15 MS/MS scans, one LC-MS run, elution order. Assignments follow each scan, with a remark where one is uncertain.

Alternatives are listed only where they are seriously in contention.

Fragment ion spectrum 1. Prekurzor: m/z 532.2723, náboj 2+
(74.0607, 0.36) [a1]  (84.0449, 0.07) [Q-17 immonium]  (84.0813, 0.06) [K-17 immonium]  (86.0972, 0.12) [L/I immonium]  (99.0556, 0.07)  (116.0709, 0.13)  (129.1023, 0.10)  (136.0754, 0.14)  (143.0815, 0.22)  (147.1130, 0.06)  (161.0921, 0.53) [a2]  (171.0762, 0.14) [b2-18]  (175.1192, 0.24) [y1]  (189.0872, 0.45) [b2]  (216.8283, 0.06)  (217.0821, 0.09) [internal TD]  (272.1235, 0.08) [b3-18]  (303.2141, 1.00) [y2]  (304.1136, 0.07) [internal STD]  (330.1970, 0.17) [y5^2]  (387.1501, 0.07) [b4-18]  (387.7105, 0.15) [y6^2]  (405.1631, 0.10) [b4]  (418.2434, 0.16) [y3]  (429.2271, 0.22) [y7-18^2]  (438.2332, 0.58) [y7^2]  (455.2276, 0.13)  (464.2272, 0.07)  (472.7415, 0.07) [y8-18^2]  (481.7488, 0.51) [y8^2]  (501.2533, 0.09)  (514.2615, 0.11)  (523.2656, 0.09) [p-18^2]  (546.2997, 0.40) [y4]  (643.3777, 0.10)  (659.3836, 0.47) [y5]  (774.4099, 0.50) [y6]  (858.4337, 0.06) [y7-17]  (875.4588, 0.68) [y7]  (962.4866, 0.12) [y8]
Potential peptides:
* TSTDLQDKR - confident
Formula: C42H74N14O18
Precursor mass error: -0.5 ppm
Backbone bonds with an ion: 8 of 8
Protein match: TonB-dependent receptor (PBR_1565, D8DU05)
Residues: 151-159
Taxon: Segatella baroniae
Peptide ends: one end was not made by the enzyme
Order not fixed by the main ion series: none

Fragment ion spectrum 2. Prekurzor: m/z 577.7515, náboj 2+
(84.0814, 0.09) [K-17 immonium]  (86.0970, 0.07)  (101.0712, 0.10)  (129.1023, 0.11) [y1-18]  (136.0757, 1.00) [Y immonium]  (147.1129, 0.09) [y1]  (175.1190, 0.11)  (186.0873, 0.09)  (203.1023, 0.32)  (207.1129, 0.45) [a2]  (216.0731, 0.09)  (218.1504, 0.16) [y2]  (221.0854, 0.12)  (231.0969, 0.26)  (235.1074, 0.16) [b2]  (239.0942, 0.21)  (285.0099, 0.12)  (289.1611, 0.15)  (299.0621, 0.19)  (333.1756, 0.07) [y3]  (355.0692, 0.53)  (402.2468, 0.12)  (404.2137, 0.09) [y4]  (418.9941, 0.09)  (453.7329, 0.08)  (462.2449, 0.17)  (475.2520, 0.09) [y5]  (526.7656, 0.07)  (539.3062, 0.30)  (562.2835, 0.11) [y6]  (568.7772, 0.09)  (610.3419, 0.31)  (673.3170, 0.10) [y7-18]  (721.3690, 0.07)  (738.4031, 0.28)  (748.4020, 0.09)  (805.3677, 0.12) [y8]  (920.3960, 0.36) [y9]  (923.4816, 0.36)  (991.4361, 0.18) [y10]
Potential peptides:
* YADNT[Formyl]SAADAK - leaning
* YADNTS[Formyl]AADAK - doubtful
Protein match: Thiol oxidoreductase (PBR_0669, D8DZR2)
Residues: 308-318
Taxon: Segatella baroniae

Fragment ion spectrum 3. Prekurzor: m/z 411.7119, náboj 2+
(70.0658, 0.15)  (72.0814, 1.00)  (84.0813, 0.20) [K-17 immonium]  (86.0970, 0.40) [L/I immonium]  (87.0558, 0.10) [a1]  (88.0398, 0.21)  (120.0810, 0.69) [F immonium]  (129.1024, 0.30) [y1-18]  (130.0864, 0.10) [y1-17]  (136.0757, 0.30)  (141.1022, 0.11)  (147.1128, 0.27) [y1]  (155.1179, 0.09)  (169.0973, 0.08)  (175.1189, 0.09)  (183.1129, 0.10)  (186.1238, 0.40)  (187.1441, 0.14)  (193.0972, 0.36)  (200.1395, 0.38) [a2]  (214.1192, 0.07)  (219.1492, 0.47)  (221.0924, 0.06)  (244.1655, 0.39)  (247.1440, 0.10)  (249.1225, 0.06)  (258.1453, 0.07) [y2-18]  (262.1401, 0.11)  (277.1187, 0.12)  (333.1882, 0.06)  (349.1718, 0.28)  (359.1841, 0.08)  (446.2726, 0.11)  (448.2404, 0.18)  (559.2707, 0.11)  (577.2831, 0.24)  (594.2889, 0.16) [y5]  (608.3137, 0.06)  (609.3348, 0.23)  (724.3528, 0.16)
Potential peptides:
* NIGNFEK via the M+1 peak - tentative

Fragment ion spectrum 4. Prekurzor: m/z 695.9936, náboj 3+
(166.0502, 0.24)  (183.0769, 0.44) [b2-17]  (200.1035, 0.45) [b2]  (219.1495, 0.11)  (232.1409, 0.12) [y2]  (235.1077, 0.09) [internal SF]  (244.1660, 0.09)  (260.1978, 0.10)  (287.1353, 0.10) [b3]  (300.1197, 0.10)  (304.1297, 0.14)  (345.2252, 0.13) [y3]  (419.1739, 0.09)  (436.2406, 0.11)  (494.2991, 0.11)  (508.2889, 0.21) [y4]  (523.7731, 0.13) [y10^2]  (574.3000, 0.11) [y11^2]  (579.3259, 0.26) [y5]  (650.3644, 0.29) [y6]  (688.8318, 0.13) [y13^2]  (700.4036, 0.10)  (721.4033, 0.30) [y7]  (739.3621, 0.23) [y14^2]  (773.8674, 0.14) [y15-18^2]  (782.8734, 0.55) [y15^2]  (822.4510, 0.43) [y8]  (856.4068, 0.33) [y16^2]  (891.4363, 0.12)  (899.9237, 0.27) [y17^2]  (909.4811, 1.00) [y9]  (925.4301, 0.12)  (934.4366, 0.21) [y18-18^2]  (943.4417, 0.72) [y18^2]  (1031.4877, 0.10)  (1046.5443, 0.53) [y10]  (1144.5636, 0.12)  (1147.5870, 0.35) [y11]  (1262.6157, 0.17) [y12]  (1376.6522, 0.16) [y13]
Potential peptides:
* AQSSFSTNDTHSTAAAYLGR via the M+1 peak - confident
Formula: C87H133N27O33
Backbone bonds with an ion: 17 of 19
Protein match: TonB-dependent receptor, plug (PBR_0517, D8DT23)
Residues: 217-236
Taxon: Segatella baroniae
Order not fixed by the main ion series: A1-Q2, G19-R20

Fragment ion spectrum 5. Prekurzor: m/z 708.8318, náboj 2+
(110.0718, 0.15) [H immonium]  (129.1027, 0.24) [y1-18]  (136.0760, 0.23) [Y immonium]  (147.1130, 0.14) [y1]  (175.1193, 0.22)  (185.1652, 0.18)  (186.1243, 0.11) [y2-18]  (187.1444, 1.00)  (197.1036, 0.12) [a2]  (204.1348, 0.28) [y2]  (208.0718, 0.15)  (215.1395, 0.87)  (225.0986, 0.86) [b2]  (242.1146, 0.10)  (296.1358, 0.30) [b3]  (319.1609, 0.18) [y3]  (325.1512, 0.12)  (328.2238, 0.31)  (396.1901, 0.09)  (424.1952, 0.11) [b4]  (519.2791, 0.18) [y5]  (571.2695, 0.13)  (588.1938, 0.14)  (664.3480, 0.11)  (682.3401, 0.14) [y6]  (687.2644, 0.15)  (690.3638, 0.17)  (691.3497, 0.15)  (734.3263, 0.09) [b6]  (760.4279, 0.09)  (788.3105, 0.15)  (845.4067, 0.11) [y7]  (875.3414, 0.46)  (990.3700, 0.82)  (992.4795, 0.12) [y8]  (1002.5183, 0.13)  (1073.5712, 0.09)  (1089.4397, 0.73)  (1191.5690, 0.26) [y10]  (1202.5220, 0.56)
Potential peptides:
* SHAQFYYSLDGK via the M+1 peak - confident
Formula: C65H90N16O20
Backbone bonds with an ion: 9 of 11
Protein match: Xylan 1,4-beta-xylosidase (PBR_1276, D8DTM5)
Residues: 519-530
Taxon: Segatella baroniae
Order not fixed by the main ion series: S1-H2, S8-L9

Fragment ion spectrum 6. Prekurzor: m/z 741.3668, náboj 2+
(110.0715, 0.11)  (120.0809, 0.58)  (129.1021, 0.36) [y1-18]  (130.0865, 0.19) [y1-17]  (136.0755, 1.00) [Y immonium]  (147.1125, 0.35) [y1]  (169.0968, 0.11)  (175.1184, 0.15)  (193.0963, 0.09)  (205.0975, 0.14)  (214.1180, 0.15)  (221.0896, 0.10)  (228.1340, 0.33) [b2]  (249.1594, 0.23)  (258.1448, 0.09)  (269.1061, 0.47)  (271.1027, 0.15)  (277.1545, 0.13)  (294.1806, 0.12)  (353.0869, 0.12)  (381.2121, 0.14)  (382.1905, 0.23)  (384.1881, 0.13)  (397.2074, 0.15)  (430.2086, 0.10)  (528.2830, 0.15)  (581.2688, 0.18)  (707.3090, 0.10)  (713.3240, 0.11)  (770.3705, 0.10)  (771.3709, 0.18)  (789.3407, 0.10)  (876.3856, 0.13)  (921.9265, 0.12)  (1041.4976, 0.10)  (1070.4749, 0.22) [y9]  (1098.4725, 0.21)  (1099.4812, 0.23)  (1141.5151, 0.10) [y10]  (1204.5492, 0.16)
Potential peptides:
* VQIAPYYQDAEGK - leaning

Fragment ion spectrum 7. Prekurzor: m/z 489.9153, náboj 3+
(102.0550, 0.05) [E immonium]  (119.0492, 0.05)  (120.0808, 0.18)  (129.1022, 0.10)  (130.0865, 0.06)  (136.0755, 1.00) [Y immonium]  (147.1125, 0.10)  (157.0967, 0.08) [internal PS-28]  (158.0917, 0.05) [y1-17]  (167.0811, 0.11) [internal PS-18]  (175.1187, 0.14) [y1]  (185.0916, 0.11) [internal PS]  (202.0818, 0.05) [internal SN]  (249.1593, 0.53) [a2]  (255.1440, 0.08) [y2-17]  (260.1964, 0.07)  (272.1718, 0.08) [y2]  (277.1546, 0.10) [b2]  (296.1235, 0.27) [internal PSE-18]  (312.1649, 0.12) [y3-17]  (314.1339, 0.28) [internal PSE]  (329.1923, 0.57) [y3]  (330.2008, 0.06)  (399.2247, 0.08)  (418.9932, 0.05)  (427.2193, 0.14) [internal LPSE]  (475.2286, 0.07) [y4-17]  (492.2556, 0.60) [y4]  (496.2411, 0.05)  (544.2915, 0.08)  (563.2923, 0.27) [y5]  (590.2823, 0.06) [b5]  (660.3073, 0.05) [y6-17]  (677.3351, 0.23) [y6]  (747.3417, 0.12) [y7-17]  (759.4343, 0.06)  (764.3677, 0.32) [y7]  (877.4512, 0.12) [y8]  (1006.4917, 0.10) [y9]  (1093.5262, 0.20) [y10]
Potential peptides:
* YLPSEISNAYGPR via the M+1 peak - confident
Formula: C66H99N17O21
Backbone bonds with an ion: 11 of 12
Protein match: Uncharacterized protein (PBR_2486, D8DZC6)
Residues: 386-398
Taxon: Segatella baroniae
Order not fixed by the main ion series: Y1-L2

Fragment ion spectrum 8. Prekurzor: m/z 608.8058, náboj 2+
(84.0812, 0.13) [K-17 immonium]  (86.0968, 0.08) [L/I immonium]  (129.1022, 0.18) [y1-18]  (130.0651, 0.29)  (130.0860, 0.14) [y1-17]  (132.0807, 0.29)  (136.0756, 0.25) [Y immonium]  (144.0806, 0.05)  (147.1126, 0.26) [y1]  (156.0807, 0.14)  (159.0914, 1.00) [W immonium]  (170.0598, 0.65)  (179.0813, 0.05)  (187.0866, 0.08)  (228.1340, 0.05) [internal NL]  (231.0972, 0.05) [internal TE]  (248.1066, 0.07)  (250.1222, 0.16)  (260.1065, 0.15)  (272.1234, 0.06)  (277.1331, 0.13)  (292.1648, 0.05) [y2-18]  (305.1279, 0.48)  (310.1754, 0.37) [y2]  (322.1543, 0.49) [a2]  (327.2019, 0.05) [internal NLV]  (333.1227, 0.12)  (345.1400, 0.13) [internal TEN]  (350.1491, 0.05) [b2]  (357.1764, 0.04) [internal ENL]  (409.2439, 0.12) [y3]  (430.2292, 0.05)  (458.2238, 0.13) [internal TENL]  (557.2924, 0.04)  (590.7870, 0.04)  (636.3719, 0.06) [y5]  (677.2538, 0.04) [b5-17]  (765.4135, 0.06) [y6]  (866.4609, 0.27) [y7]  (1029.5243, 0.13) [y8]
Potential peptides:
* WYTENLVYK via the M+1 peak - confident
Formula: C59H82N12O16
Backbone bonds with an ion: 7 of 8
Protein match: RagB/SusD domain protein (PBR_1733, D8DW12)
Residues: 647-655
Taxon: Segatella baroniae
Order not fixed by the main ion series: N5-L6

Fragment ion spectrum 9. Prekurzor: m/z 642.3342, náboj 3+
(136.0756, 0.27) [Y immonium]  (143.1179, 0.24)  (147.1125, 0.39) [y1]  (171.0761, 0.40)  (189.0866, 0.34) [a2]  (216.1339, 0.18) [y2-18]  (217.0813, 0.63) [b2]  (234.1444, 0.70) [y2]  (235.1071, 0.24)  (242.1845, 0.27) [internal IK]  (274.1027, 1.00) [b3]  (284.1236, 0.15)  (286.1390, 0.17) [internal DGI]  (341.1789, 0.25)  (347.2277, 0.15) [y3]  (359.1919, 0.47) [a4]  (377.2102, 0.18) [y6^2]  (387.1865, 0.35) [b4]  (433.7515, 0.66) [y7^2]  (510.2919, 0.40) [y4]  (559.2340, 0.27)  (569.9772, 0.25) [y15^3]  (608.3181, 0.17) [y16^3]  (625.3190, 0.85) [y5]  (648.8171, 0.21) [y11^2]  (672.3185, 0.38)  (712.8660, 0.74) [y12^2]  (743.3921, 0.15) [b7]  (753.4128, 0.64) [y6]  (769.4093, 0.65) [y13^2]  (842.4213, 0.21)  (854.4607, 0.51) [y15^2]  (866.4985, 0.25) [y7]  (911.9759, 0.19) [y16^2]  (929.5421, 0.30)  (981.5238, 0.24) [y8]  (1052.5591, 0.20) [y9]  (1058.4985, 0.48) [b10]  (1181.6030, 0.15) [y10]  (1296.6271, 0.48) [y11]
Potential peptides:
* TDGIIKDEADLKDYLSK via the M+1 peak - confident
Formula: C84H138N20O31
Backbone bonds with an ion: 16 of 16
Protein match: TonB-dependent receptor, plug (PBR_0911, D8DVB1)
Residues: 866-882
Taxon: Segatella baroniae
Order not fixed by the main ion series: none

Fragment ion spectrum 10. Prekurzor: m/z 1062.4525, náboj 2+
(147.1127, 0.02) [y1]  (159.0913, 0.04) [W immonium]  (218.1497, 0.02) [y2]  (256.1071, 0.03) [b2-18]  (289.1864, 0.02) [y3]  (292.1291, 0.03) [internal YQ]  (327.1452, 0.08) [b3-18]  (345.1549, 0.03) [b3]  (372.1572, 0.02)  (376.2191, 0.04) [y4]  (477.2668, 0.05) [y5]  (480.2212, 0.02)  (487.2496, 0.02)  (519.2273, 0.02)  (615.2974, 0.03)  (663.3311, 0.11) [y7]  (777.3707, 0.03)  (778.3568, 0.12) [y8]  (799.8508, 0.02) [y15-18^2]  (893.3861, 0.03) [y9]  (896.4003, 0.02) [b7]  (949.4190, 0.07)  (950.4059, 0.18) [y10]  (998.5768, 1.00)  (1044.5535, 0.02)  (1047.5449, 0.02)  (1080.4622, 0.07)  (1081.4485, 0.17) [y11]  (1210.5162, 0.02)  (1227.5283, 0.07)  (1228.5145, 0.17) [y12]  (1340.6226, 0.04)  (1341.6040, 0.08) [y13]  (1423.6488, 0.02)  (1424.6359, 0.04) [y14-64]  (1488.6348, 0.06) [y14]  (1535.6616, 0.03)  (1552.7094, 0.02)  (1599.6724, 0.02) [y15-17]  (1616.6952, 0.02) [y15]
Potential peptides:
* WSAYQM[Oxidation]LFMGDN[Deamidated]GETSAAK - confident
Formula: C92H134N22O32S2
Precursor mass error: -3.4 ppm
Backbone bonds with an ion: 15 of 18
Protein match: Outer membrane protein (PBR_0331, D8DXY2)
Residues: 264-282
Taxon: Segatella baroniae
Order not fixed by the main ion series: W1-A3, G13-E14

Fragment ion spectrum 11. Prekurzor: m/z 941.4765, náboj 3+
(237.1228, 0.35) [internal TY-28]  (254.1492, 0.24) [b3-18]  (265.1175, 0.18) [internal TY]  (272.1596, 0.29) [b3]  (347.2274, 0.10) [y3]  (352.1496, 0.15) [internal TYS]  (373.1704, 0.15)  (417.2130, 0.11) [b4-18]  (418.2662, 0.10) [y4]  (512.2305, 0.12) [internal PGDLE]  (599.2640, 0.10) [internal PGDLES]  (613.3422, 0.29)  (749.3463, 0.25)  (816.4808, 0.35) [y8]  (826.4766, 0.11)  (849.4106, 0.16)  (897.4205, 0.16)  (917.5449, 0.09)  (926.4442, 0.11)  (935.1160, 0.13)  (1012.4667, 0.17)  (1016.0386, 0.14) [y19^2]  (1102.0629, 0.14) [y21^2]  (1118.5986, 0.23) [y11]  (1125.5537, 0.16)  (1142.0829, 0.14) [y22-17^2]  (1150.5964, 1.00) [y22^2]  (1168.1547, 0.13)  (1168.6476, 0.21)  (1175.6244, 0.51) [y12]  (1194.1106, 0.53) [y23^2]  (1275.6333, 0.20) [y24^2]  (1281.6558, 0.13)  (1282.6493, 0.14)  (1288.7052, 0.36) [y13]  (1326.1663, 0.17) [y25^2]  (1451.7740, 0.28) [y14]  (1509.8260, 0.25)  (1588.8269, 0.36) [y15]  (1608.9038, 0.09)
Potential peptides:
* AVTYSPGDLESIHYLGSNTPTSLASIK via the M+1 peak - confident
Formula: C125H197N31O43
Backbone bonds with an ion: 14 of 26
Protein match: TonB-dependent receptor (PBR_1565, D8DU05)
Residues: 918-944
Taxon: Segatella baroniae
Order not fixed by the main ion series: A1-V2, G7-D8, L9-I12, S17-T19, P20-L23, S25-K27

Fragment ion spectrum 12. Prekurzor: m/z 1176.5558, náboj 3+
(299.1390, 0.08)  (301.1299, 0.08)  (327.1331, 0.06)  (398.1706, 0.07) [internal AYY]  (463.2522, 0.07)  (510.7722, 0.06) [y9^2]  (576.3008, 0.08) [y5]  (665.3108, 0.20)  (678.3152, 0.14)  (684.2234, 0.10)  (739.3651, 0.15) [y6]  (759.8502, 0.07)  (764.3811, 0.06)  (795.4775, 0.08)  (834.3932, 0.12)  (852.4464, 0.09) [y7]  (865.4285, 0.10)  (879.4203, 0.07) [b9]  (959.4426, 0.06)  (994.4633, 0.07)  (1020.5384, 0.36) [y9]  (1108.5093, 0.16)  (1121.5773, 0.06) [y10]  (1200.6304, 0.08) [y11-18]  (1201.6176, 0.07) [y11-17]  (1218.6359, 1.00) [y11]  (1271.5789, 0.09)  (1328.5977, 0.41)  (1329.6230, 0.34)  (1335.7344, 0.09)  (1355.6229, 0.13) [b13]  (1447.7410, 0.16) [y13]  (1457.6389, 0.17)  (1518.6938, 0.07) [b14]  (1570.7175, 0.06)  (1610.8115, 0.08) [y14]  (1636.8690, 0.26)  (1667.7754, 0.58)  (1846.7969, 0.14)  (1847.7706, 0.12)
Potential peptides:
* LAFSSTSNAYNQAYYAYYTQPTPALYNSDLK via the M+2 peak - fairly confident
Formula: C162H229N37O52
Backbone bonds with an ion: 11 of 30
Protein match: Putative membrane protein (PBR_0437, D8DUF7)
Residues: 563-593
Taxon: Segatella baroniae
Order not fixed by the main ion series: L1-A9, Y10-A13, Y15-Y17, T19-Q20, P23-A24, N27-K31

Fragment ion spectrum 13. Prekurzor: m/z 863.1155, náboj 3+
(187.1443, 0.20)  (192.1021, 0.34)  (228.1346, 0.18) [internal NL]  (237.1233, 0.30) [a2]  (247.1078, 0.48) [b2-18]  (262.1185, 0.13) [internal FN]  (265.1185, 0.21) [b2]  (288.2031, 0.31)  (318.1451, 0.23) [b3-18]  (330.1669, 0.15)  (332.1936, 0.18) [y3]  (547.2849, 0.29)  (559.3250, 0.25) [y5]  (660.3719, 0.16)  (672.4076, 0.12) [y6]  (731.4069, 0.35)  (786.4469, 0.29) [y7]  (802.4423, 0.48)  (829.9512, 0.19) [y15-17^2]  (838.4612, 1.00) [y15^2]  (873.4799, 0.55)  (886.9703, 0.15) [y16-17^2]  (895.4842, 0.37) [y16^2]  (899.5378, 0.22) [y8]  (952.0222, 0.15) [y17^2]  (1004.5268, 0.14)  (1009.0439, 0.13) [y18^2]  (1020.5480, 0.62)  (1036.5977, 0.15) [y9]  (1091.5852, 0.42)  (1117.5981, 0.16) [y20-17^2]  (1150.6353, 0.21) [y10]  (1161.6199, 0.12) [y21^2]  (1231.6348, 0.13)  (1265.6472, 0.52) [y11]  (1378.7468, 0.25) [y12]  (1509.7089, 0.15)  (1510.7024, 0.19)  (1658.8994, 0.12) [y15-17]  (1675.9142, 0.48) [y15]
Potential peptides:
* YTASFNLNPSLLDNHLNINLNAK via the M+1 peak - confident
Formula: C115H180N32O36
Backbone bonds with an ion: 14 of 22
Protein match: Outer membrane protein (PBR_0332, D8DXY3)
Residues: 343-365
Taxon: Segatella baroniae
Order not fixed by the main ion series: Y1-T2, A3-F5, P9-L11, N19-L20, N21-K23

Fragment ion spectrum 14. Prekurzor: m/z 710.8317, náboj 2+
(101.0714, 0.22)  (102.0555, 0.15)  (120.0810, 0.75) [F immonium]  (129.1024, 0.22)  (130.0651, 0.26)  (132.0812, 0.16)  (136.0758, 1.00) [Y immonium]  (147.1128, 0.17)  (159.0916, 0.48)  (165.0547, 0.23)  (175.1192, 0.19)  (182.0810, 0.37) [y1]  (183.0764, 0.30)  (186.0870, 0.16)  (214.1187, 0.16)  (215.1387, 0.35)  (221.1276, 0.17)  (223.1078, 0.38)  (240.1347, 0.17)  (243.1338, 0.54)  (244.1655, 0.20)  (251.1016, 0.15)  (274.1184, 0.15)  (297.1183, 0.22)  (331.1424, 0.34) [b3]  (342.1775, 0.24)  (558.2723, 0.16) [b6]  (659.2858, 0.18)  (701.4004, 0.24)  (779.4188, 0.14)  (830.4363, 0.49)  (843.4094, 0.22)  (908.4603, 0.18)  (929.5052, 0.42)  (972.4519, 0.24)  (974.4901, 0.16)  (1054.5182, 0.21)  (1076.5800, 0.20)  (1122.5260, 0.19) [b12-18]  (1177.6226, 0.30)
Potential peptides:
* LGC[Carbamidomethyl]VGASFGGFSVY - tentative

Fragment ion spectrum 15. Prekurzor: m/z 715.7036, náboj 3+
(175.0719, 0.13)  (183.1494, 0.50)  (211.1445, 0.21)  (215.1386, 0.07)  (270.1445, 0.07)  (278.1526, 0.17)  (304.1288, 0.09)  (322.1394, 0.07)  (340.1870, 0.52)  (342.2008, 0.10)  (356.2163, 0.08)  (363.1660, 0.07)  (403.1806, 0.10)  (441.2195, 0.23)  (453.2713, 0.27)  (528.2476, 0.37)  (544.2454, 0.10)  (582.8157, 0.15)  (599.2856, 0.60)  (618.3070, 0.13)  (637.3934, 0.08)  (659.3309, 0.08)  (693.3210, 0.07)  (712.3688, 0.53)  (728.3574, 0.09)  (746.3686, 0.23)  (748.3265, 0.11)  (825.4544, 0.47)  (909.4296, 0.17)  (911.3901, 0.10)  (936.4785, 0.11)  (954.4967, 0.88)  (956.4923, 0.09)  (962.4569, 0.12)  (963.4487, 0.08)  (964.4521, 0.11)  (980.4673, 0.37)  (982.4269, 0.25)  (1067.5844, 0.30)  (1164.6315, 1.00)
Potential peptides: none found

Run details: Species sampled: Segatella baroniae B14. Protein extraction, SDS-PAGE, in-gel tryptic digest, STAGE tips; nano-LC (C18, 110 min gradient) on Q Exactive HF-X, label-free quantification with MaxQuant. Sample details: strain: B14; material: cells; medium: M2-B. The enzyme used for digestion was trypsin. Fragmentation was carried out by HCD.